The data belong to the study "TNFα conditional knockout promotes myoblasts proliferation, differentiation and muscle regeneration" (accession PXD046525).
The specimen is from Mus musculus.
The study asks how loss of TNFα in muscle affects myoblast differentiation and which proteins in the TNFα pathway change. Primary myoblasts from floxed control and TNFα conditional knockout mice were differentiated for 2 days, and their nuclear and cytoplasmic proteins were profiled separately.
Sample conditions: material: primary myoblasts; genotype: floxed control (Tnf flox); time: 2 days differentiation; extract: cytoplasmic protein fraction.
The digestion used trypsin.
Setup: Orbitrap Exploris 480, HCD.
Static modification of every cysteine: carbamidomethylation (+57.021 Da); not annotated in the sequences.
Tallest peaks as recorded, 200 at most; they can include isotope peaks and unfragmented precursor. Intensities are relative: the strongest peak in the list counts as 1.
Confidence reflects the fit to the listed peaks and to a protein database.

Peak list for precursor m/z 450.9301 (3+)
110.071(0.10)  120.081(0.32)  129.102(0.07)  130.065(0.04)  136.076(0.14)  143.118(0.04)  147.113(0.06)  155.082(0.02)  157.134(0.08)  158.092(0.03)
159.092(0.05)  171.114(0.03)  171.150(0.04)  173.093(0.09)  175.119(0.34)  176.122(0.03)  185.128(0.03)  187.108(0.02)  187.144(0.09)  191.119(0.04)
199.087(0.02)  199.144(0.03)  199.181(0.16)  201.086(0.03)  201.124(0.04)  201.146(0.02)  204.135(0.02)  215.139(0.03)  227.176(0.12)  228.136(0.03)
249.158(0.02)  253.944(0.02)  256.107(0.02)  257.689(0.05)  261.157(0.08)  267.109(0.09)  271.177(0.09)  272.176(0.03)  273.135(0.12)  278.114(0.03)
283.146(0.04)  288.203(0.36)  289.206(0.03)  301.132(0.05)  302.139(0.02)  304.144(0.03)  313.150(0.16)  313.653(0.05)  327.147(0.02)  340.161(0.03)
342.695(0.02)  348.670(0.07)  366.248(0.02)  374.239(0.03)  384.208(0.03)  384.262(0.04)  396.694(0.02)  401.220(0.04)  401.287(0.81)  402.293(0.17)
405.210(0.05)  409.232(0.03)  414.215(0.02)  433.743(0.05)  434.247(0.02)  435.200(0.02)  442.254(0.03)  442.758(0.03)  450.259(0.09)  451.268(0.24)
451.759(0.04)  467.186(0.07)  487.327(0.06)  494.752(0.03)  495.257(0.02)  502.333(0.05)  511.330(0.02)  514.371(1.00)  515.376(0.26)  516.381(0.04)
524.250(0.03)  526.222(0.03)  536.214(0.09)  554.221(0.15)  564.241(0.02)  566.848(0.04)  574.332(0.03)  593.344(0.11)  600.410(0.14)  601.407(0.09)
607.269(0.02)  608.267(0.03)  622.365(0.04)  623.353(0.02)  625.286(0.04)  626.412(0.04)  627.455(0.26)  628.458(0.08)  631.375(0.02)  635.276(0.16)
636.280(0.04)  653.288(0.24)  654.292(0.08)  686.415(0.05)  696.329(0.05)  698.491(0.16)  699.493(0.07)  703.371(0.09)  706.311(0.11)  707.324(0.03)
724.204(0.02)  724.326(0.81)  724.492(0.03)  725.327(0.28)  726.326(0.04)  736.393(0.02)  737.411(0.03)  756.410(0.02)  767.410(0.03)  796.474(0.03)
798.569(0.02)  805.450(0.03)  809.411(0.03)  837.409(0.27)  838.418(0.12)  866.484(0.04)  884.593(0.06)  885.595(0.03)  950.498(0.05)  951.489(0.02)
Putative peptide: AEEHSVAILLLR
Probability correct: 0.99
Mods: none
Elemental formula: C60H103N17O18
Calculated mass: 1349.7667 Da
Error: +1.3 ppm
Intensity explained: 66%
Backbone bonds with an ion: 10 of 11
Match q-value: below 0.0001
Species: Mus musculus
Fragment assignments: y1 at 175.12; y2 at 288.20; y3 at 401.29; y3^2+ at 201.15; y4 at 514.37; y4^2+ at 257.69; y5 at 627.46; y6 at 698.49; y8 at 884.59; y9^2+ at 511.33; b2 at 201.09; b4 at 467.19; b5 at 554.22; b6 at 653.29; b6^2+ at 327.15; b7 at 724.33; b8 at 837.41; b9 at 950.50; y1-NH3 at 158.09; y2-NH3 at 271.18; y3-NH3 at 384.26; y10-H2O^2+ at 566.85; b5-H2O at 536.21; b6-H2O at 635.28; b7-H2O at 706.31; a2 at 173.09; a7 at 696.33; a8 at 809.41; internal VA-CO at 143.12; internal AI-CO at 157.13; internal VA at 171.11; internal AI at 185.13; internal SV at 187.11; internal IL-CO at 199.18; internal IL at 227.18; internal EH at 267.11; imm H at 110.07; y1 isotope at 176.12; y2 isotope at 289.21; y3 isotope at 402.29; y4 isotope at 515.38; y4 2nd isotope at 516.38; y5 isotope at 628.46; b6-H2O isotope at 636.28; b6 isotope at 654.29; y6 isotope at 699.49; b7 isotope at 725.33; b7 2nd isotope at 726.33; b8 isotope at 838.42; y8 isotope at 885.60